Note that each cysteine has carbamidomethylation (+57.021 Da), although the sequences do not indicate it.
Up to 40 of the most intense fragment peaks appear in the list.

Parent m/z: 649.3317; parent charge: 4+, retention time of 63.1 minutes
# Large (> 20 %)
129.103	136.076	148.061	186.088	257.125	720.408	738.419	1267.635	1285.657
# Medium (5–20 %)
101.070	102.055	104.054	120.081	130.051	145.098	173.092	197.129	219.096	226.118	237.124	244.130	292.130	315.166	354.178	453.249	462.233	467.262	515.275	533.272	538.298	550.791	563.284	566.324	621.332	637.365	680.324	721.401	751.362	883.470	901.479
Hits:
1. VPAGQLATYQANAAVMGVTADKFAAE - very likely
Modified residues: none
Theoretical neutral mass: 2593.2846 Da
Error: +5.0 ppm
Share of listed intensity explained: 87%
Bonds covered: 11 of 25
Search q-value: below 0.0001
Protein match: Leucine rich repeat-containing protein (HMPREF9195_00180, A0AA87TG20)
Residues the ladder does not order: V1-P2, A3-Q5, Q10-A13, A14-T19, D21-A24
Peak labels: {"y1": 148.061, "y2": 219.096, "y6": 680.324, "y7": 751.362, "b2": 197.129, "b5": 453.249, "b6": 566.324, "b7": 637.365, "b8": 738.419, "b9": 901.479, "b13": 1285.657, "y1-H2O": 130.051, "b8-H2O": 720.408, "b8-NH3": 721.401, "b9-H2O": 883.470, "b13-H2O": 1267.635, "int(AT-CO)": 145.098, "int(AT)": 173.092, "int(GQ)": 186.088, "int(PAG)": 226.118, "int(DK)": 244.130, "int(AGQ)": 257.125, "int(YQ)": 292.130, "int(ADK)": 315.166, "int(PAGQ)": 354.178, "int(ADKF)": 462.233, "int(PAGQL)": 467.262, "int(PAGQLA)": 538.298, "immonium Q": 101.070, "immonium E": 102.055, "immonium M": 104.054, "immonium F": 120.081, "immonium Y": 136.076}

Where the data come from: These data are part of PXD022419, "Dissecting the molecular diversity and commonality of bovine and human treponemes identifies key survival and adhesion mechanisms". Sample details: material: cell pellet. Protease for the digest: trypsin. Data acquired on Q Exactive.